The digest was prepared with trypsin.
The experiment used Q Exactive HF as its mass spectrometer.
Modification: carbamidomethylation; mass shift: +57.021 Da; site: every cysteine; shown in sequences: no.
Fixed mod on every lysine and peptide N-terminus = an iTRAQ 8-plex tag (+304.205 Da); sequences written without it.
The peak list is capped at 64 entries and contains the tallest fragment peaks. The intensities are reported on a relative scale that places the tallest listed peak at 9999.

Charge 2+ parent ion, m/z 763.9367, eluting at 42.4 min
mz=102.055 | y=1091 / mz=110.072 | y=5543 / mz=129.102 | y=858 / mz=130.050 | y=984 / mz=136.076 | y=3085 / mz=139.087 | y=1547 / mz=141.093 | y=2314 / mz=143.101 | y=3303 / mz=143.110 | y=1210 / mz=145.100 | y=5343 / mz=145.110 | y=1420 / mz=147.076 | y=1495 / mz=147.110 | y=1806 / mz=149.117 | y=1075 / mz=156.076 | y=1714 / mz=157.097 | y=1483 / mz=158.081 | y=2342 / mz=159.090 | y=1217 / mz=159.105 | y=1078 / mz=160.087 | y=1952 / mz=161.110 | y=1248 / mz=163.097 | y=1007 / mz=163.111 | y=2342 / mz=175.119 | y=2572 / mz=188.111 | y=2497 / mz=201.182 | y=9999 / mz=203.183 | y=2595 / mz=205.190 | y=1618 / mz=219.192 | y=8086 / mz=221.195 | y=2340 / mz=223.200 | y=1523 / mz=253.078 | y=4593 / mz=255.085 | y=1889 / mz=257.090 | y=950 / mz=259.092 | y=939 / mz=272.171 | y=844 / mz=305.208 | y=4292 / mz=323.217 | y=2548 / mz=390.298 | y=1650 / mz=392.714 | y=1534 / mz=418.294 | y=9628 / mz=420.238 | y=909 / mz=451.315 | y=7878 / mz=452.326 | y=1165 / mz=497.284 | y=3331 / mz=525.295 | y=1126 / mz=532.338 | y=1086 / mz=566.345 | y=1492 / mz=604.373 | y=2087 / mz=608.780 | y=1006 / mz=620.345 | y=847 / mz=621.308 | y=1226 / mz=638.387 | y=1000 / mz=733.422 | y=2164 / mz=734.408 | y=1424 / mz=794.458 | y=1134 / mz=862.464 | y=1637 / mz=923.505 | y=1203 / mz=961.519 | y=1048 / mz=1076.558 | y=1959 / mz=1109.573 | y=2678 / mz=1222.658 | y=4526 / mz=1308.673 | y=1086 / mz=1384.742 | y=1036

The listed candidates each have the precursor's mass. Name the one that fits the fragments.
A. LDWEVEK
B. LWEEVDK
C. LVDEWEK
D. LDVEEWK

B, namely LWEEVDK.

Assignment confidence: very strong
Fragment assignments: imm E 102.055; imm W 159.090; a1+ 390.298; b1+ 418.294; y1+ 451.315; y2+ 566.345; b2+ 604.373; b3+ 733.422; y4+ 794.458; b4+ 862.464; y5+ 923.505; b5+ 961.519; b6+ 1076.558; y6+ 1109.573